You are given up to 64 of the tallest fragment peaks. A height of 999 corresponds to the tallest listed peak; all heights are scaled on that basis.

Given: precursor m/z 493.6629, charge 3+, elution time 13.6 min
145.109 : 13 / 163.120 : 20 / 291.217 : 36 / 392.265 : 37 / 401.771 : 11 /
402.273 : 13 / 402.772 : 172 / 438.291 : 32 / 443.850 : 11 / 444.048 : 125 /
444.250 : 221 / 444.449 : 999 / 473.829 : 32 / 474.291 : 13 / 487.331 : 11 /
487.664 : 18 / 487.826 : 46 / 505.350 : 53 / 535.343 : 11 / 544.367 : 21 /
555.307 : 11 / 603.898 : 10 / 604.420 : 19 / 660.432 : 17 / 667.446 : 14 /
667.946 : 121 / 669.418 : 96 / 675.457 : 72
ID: (+144.10)-K(+144.10)K(+144.10)DAVLTK(+144.10) (99%)
Mods: an iTRAQ 4-plex tag on the N-terminus, an iTRAQ 4-plex tag on K1, an iTRAQ 4-plex tag on K2 and an iTRAQ 4-plex tag on K8 | Elemental formula: C56[13C]12H123N15[15N]4O16 | Calculated monoisotopic mass: 1477.9679 Da | Mass error: -0.7 ppm | Cleavages seen: 5 of 7 | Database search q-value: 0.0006 | Order not shown by the fragments: K1-D3
Fragment ions: [(291.217, "y1"), (392.265, "y2"), (402.772, "b3²⁺"), (438.291, "b4²⁺"), (487.664, "precursor-H2O³⁺"), (487.826, "b5²⁺"), (505.350, "y3"), (544.367, "b6²⁺"), (604.420, "y4"), (675.457, "y5")]

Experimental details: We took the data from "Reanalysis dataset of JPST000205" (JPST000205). This one is from Homo sapiens. Sample conditions: strain: HCT116; material: cells; health: colorectal cancer; itraq mix: metastatic clone (116, 117) vs non-metastatic parent clone (114, 115). Protease: trypsin. The peptides were measured on LTQ Orbitrap Velos.